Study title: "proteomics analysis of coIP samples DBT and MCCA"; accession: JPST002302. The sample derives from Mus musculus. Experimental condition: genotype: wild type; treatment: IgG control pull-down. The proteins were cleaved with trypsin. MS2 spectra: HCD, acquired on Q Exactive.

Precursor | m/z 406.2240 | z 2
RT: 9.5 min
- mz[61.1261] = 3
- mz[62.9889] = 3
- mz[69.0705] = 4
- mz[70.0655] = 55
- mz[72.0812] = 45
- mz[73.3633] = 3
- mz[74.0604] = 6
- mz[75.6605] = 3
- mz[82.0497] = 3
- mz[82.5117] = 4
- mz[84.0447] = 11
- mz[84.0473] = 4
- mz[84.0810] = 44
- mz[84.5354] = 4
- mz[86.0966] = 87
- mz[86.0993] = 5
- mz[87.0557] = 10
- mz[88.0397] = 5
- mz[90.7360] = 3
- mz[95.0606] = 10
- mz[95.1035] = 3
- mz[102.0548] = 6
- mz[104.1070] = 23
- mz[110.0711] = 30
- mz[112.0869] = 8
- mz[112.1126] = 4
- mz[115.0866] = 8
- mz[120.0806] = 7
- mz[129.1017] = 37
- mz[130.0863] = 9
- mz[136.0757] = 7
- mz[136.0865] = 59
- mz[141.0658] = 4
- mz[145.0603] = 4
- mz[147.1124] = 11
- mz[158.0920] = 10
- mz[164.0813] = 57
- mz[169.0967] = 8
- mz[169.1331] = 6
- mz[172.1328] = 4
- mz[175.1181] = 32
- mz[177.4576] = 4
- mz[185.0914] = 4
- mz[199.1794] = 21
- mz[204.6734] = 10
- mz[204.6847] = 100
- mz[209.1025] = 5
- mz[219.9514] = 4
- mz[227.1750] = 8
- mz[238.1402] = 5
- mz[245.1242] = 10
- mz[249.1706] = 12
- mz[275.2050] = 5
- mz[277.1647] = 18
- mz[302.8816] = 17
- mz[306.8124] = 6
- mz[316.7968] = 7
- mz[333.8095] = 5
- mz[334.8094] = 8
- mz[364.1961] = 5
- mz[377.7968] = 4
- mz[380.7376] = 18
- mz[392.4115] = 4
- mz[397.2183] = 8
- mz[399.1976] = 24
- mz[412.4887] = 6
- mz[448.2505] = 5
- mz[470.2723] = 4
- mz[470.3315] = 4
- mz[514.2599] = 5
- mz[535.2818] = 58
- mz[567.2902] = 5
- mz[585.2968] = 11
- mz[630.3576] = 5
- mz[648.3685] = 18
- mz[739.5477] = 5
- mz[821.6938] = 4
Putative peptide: [Delta:H(2)C(2)]-HLSSVSR
Estimated confidence: medium, 80%
Other contenders: anything else [very low, 20%]
Precursor neutral mass: 810.433 Da
Assigned peaks:
immonium V 72.0812
immonium L/I 86.0966
immonium H 110.0711
immonium R-NH3 112.0869
a1 136.0865
y1-NH3 158.0920
b1 164.0813
y1 175.1181
y2-NH3 245.1242
a2 249.1706
b2 277.1647
b3 364.1961
parent-H2O++ 397.2183
y4 448.2505
y5 535.2818
y6-H2O 630.3576
y6 648.3685